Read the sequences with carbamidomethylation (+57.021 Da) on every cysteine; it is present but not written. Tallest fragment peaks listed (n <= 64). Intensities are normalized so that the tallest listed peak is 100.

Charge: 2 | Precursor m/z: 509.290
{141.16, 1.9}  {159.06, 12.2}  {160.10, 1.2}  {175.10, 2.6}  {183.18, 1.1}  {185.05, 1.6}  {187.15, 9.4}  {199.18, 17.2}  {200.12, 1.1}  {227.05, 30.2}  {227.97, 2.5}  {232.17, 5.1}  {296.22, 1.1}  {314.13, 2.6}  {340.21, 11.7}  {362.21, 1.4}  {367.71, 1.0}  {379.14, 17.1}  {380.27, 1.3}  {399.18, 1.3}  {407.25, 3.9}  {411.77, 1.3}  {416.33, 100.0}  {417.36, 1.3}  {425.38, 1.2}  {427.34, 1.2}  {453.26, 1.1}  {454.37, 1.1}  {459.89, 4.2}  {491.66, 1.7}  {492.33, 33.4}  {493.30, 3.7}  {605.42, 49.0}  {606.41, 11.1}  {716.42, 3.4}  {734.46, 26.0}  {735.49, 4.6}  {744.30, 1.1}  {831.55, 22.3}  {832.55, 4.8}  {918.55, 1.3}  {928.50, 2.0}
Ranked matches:
* VSPEILFGR (secure, 99%)
Modifications: none; Elemental formula: C47H76N12O13; Calculated monoisotopic mass: 1016.5655 Da; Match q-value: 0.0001; Measured neutral mass: 1016.565 Da; Stretches of unproven order: none
Peaks accounted for: y(7) 2+ (416.33); y(5) (605.42); y(4) (492.33); y(6) (734.46); y(7) (831.55); y(3) (379.14); a(2) (159.06); y(5) isotope (606.41); b(2) (187.15); y(2) (232.17); y(7) isotope (832.55); y(6) isotope (735.49); y(8) 2+ (459.89); y(7)-H2O 2+ (407.25); y(4) isotope (493.30); y(6)-H2O (716.42); y(1) (175.10); y(3) isotope (380.27)

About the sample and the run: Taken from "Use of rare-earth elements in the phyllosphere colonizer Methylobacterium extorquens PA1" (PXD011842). Material from Methylorubrum extorquens PA1 was analysed. Sample conditions: strain: PA1; material: bacterial cells; setting: in planta (Arabidopsis thaliana phyllosphere). Digestion protease: trypsin. Instrument: Orbitrap Fusion, HCD. Fragment tolerance: 0.5 m/z.